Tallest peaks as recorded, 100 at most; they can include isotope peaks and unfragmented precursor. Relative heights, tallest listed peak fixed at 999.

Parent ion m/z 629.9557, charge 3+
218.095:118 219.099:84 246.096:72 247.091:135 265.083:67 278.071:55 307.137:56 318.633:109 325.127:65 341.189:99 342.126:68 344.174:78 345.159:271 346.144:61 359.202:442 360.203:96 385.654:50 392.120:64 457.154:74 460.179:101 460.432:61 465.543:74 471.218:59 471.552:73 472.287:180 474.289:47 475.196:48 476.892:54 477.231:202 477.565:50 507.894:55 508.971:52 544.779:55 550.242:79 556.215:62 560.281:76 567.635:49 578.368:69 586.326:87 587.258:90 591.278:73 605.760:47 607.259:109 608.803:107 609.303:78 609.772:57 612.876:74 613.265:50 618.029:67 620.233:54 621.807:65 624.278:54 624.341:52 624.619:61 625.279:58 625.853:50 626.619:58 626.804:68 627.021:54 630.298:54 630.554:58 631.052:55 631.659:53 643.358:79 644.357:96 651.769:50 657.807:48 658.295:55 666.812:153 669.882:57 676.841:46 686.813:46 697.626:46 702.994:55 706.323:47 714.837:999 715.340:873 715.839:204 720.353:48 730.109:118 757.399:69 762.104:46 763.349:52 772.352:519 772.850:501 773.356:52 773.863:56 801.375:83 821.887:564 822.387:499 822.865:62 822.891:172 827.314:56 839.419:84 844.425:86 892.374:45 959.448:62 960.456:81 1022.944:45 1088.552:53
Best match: NMVDPDEKDSNGNLPSR
How sure: secure
PTMs: none | Monoisotopic mass: 1886.8429 Da | Precursor mass error: +1.3 ppm | Matched intensity: 61% | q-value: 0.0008 | Precursor neutral mass: 1886.845 Da | Specificity: one end was not made by the enzyme
Explained peaks:
ion	m/z
a2	218.095
b2	246.096
y3-H2O	341.189
int. PDE	342.126
b3	345.159
int. MVD	346.144
y3	359.202
y3 isotope	360.203
int. DPDE	457.154
b4	460.179
y9-H2O++	471.218
y4	472.287
y5	586.326
y11++	608.803
y11++ isotope	609.303
precursor-NH3+++	624.278
y6	643.358
b12++	651.769
y12-NH3++	657.807
y13-NH3++	706.323
y13++	714.837
y13++ isotope	715.340
y13++ 2nd isotope	715.839
y7	757.399
y14-H2O++	763.349
y14++	772.352
y14++ isotope	772.850
y14++ 2nd isotope	773.356
y14++ 3rd isotope	773.863
y15++	821.887
y15++ isotope	822.387
y15++ 2nd isotope	822.891
y8	844.425
y9	959.448

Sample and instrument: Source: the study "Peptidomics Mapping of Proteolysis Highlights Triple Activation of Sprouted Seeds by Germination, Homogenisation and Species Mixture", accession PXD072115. Run on timsTOF Pro.